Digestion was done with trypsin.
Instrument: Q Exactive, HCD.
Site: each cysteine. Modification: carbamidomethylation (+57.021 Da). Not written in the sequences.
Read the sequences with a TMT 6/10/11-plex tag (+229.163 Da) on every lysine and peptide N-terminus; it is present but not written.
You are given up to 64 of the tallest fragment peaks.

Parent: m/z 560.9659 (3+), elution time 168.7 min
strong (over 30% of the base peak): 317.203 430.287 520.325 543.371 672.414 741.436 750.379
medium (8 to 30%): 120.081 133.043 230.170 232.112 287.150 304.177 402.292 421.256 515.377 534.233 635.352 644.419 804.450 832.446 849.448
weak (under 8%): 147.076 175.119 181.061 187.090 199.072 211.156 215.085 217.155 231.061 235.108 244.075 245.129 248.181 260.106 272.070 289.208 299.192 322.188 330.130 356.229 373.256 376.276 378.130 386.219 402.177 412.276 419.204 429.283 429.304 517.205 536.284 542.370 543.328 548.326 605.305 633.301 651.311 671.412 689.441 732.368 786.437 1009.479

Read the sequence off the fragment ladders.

The precursor at m/z 560.9659, charge 3+, has a neutral mass of 1679.876 Da.

y series, C-terminal residue first, counted from water plus a proton (19.018):
y2 217.155: +198.137 = a mass that would fit V + V
y3 373.256: +156.101 = R
y4 520.325: +147.069 = F
y5 635.352: +115.027 = D
y6 750.379: +115.027 = D
y7 849.448: +99.069 = V
y8 1009.479: +160.031 = C(+57.02)
Last y ion to MH+: 671.40 = a stretch of undetermined residues

Beginning at a proton (1.007), read the b ions from the N-terminus:
b1 317.203: +316.196 = S with the terminal +229.16
b2 430.287: +113.084 = L/I
b3 543.371: +113.084 = L/I
b4 672.414: +129.043 = E
b5 832.446: +160.032 = C(+57.02)

The steps fix SLLECVDDFR<gap 198.137>, where a mass stands for residues that they leave open. L = Leu or Ile.

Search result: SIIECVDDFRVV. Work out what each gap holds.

198.137 Da is VV, whose residues add up to 198.137.
Peptide mass: 1679.876 Da (calculated).

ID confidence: confident
Peak labels:
- b2, 430.287
- y4, 520.325
- b3, 543.371
- b4, 672.414
- y6, 750.379
- b1, 317.203
- y5, 635.352
- a2, 402.292
- immonium C(cam), 133.043
- immonium F, 120.081
- y7, 849.448
- intact tag, 230.170
- b5, 832.446
- a5, 804.450
- int. CV-CO, 232.112
- a4, 644.419
- a3, 515.377
- int. FR, 304.177
- int. DDFR, 534.233
- b2-H2O, 412.276
- y3-NH3, 356.229
- y3, 373.256
- int. DFR, 419.204
- y8, 1009.479
- a1, 289.208
- y6-H2O, 732.368
- int. VDD, 330.130
- y2, 217.155
- int. CV, 260.106
- int. DD, 231.061
- int. DDF, 378.130